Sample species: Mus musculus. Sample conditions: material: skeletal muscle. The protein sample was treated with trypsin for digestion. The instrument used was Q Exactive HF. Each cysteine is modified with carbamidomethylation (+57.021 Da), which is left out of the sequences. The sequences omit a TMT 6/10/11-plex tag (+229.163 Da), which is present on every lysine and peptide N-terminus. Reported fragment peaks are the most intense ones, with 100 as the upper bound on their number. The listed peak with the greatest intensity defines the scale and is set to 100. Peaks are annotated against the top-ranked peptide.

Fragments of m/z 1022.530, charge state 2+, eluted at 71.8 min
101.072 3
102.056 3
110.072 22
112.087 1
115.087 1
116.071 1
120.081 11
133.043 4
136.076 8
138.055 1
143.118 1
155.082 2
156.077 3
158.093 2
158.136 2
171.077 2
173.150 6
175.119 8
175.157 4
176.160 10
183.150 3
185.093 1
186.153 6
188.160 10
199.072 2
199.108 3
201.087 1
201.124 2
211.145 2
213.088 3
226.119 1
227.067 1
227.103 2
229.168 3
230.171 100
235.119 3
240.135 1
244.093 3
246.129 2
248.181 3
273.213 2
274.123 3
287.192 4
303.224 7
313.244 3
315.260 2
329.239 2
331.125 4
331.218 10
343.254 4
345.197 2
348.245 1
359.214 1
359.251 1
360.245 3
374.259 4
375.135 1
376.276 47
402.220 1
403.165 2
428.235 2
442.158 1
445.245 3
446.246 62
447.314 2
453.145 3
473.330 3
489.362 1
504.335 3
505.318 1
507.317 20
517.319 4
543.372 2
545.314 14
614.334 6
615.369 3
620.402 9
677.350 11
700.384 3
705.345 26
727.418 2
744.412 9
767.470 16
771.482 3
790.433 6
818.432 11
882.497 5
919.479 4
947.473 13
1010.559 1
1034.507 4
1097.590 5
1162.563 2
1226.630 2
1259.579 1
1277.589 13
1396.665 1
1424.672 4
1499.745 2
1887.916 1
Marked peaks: 101.072 -> immonium Q, 102.056 -> immonium E, 120.081 -> immonium F, 133.043 -> immonium C(cam), 230.171 -> whole tag, 244.093 -> int(QD), 246.129 -> int(CL-CO), 274.123 -> int(CL), 303.224 -> a1, 331.125 -> int(SQD), 331.218 -> b1, 359.251 -> y1-NH3, 375.135 -> int(DVC), 376.276 -> y1, 403.165 -> int(CLE), 428.235 -> b2-H2O, 446.246 -> b2, 507.317 -> y2, 517.319 -> a3, 545.314 -> b3, 620.402 -> y3, 677.350 -> a4, 705.345 -> b4, 767.470 -> y4, 790.433 -> a5, 818.432 -> b5, 882.497 -> y5, 919.479 -> a6, 947.473 -> b6, 1010.559 -> y6, 1034.507 -> b7, 1097.590 -> y7, 1162.563 -> b8, 1226.630 -> y8, 1259.579 -> b9-H2O, 1277.589 -> b9, 1396.665 -> a10, 1424.672 -> b10, 1499.745 -> y10
Top hit: TDVCLESQDFLMK
Confidence: 99%
Chemical formula: C83[13C]8H148N18[15N]2O28S2 | Monoisotopic mass: 2043.0422 Da | Backbone bonds with an ion: 12 of 12 | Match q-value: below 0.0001 | Protein match: Xin actin-binding repeat-containing protein 2 (Xirp2, Q4U4S6) | Protein positions: 1987-1999 | Observed mass: 2043.045 Da | Residues whose order the peaks leave open: none